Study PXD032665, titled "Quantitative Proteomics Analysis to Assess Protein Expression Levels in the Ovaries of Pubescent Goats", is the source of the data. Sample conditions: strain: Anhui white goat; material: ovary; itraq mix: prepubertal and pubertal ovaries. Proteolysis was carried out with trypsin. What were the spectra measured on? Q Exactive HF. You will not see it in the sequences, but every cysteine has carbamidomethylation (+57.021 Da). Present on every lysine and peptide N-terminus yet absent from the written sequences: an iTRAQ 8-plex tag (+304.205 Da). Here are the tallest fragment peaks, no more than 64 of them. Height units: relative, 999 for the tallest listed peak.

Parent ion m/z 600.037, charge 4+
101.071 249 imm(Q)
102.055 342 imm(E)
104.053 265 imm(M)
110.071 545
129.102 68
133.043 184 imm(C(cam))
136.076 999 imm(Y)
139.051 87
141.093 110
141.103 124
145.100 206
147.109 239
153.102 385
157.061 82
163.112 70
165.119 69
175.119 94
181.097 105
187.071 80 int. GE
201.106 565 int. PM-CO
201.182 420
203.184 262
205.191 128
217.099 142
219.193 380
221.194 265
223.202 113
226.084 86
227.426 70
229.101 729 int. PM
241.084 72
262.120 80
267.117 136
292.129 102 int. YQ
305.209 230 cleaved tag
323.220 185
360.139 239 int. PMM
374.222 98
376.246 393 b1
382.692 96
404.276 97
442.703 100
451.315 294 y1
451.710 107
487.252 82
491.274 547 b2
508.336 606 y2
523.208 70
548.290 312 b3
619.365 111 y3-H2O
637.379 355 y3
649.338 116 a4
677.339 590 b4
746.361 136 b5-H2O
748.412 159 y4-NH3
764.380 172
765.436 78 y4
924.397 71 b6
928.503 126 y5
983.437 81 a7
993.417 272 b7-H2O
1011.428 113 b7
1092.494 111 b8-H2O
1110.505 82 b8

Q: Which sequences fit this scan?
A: ADGESCSVPMMYQEGK (0.99)

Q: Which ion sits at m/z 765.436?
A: m/z 765.436 is assigned as y4, that is, the last 4 residues (QEGK), charge 1+.

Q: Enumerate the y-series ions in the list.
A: y1, y2, y3, y4 and y5.

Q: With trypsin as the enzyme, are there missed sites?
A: It has none.